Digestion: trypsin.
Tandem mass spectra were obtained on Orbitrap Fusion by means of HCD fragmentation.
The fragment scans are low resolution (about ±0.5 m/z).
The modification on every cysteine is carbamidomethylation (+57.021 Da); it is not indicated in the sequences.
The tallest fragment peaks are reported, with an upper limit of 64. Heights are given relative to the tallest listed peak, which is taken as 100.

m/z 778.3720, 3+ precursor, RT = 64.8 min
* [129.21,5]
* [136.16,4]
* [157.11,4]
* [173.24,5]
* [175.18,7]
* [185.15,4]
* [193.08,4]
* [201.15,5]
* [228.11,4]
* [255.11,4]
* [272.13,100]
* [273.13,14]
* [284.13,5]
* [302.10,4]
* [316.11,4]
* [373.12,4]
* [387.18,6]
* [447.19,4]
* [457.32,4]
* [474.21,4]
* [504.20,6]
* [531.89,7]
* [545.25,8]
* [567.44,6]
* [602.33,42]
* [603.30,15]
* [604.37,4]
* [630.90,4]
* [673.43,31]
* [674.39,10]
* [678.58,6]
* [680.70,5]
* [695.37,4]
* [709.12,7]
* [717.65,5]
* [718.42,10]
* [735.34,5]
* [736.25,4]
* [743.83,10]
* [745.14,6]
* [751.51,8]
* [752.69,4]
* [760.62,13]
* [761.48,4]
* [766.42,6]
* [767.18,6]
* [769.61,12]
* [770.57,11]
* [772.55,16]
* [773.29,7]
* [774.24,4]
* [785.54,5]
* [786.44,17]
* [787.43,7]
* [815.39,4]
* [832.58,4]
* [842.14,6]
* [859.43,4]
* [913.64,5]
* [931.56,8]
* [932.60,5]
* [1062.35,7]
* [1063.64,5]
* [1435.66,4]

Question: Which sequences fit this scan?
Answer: VGATSGSANSVMAEDGLLAGASDPR [99%]

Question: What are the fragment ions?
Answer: 175.18 is y1, 272.13 is y2, 387.18 is y3, 474.21 is y4, 545.25 is y5, 602.33 is y6, 673.43 is y7, 786.44 is y8, 751.51 is y15 2+, 228.11 is b3, 832.58 is b10, 931.56 is b11, 1062.35 is b12, 531.89 is b12 2+, 567.44 is b13 2+, 769.61 is y8-NH3, 815.39 is b10-NH3, 129.21 is a2, 772.55 is parent-H2O 3+, 603.30 is y6 isotope, 674.39 is y7 isotope, 787.43 is y8 isotope, 932.60 is b11 isotope